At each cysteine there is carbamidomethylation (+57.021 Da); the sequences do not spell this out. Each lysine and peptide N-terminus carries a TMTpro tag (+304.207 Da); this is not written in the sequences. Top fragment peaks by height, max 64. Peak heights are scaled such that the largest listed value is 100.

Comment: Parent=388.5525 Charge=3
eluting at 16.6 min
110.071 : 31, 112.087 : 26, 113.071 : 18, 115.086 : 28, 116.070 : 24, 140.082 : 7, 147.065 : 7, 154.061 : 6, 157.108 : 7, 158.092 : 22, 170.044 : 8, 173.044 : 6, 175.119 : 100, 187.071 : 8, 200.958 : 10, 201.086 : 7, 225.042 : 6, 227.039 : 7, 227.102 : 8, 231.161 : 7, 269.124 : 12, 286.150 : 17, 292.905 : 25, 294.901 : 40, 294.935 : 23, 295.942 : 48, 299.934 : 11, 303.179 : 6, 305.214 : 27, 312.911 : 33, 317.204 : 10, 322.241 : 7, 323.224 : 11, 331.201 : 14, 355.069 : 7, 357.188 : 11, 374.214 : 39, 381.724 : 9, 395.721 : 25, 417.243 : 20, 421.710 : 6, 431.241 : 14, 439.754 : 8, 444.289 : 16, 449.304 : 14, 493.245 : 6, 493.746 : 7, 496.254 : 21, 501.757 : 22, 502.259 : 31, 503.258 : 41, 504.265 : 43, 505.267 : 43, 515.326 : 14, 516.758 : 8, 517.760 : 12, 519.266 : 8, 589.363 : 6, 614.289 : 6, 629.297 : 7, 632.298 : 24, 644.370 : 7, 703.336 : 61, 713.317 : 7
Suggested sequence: RAEEAQR
Confidence: confident
Matched intensity: 40%; Backbone bonds with an ion: 6 of 6; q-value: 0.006; Organism: Homo sapiens; Stretches of unproven order: none
Ions assigned: 175.119 [y1+] | 303.179 [y2+] | 374.214 [y3+] | 503.258 [y4+] | 632.298 [y5+] | 703.336 [y6+] | 231.161 [b1++] | 331.201 [b3++] | 395.721 [b4++] | 431.241 [b5++] | 157.108 [y1-H2O+] | 158.092 [y1-NH3+] | 286.150 [y2-NH3+] | 357.188 [y3-NH3+] | 614.289 [y5-H2O+] | 515.326 [b2-NH3+] | 644.370 [b3-NH3+] | 112.087 [immonium R-NH3] | 305.214 [tag ion]

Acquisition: Source species: Homo sapiens. Cleaved with trypsin. Fragment spectra were generated by HCD and measured on Orbitrap Exploris 480.